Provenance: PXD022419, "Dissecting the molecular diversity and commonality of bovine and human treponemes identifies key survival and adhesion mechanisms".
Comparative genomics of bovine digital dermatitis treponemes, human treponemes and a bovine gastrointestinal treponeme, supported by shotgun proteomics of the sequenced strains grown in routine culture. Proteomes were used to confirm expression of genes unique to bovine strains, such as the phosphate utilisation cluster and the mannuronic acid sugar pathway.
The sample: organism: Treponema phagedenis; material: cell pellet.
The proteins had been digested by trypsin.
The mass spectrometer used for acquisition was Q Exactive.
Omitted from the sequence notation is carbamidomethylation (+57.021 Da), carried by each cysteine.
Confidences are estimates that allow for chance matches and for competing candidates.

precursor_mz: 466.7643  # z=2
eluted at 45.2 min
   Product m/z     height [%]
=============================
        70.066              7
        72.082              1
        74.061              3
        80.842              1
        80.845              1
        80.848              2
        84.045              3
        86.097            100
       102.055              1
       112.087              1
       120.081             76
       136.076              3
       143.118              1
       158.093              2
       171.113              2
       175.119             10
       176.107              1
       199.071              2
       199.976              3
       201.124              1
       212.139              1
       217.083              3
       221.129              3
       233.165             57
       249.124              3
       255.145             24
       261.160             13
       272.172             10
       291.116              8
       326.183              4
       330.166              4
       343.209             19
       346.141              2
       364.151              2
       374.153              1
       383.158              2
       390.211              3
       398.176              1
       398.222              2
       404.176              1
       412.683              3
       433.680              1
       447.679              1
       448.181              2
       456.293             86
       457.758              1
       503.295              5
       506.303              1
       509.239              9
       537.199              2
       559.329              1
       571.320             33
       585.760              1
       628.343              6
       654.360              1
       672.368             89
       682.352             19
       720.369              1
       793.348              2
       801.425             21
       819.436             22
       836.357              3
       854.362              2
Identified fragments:
175.119 → y1 +R
272.172 → y2 +P
343.209 → y3 +A
456.293 → y4 +I
571.320 → y5 +D
672.368 → y6 +T
819.436 → y7 +F
261.160 → b2 +LF
158.093 → y1-NH3
255.145 → y2-NH3
326.183 → y3-NH3
654.360 → y6-H2O
801.425 → y7-H2O
233.165 → a2
457.758 → precursor-H2O²⁺
199.071 → int. TD-H2O
217.083 → int. TD
221.129 → int. FT-CO
249.124 → int. FT
330.166 → int. TDI
346.141 → int. FTD-H2O
364.151 → int. FTD
70.066 → immonium P
74.061 → immonium T
86.097 → immonium L/I
112.087 → immonium R-NH3
120.081 → immonium F
Proposed peptides:
#1 LFTDIAPR (0.99)
Monoisotopic mass: 931.5127 Da | Share of listed intensity explained: 86% | Bonds covered: 7 of 7 | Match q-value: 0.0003 | Protein match: Large ribosomal subunit protein bL17 (rplQ, A0A0B7GXM2) | Precursor neutral mass: 931.514 Da